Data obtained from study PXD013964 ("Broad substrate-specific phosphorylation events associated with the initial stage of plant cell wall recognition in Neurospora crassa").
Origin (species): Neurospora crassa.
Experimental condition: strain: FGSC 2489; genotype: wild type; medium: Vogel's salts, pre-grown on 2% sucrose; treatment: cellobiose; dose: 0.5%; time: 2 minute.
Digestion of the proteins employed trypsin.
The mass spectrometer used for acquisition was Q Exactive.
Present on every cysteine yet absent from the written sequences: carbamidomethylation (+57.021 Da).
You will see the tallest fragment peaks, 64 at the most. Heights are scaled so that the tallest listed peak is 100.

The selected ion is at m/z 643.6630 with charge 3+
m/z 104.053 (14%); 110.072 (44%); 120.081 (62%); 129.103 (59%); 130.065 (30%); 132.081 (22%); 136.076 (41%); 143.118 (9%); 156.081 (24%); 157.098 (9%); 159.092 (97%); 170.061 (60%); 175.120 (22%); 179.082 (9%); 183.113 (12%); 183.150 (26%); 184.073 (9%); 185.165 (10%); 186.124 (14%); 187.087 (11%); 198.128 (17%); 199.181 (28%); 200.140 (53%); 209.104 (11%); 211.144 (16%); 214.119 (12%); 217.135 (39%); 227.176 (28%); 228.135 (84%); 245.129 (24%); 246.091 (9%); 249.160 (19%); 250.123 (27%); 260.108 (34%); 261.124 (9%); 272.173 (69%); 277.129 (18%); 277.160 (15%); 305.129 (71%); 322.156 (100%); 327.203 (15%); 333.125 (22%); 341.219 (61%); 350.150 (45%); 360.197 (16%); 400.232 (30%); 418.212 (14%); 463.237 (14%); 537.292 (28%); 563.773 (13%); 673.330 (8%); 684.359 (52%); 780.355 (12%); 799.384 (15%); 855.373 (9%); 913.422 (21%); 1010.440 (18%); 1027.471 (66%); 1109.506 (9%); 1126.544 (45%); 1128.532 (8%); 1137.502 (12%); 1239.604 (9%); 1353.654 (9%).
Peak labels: 175.120 -> y1, 272.173 -> y2, 400.232 -> y3, 537.292 -> y4, 684.359 -> y5, 799.384 -> y6, 913.422 -> y7, 1027.471 -> y8, 1126.544 -> y9, 563.773 -> y9^2, 1239.604 -> y10, 1353.654 -> y11, 350.150 -> b2, 463.237 -> b3, 1010.440 -> y8-17, 1109.506 -> y9-17, 673.330 -> b5-17, 322.156 -> a2, 186.124 -> internal VN-28, 199.181 -> internal LI-28, 200.140 -> internal IN-28, 214.119 -> internal VN, 227.176 -> internal LI, 228.135 -> internal IN, 327.203 -> internal NIV, 341.219 -> internal LIN, 110.072 -> Imm-H, 120.081 -> Imm-F, 136.076 -> Imm-Y, 159.092 -> Imm-W
Peptide: WYLINIVNNDFHQPR (secure)
Mods: none; Chemical formula: C90H129N25O23; Theoretical neutral mass: 1927.9693 Da; Bond coverage: 13 of 14; Protein match: Methylenetetrahydrofolate reductase 1 (NCU07690, Q7S830); Position in protein: 561-575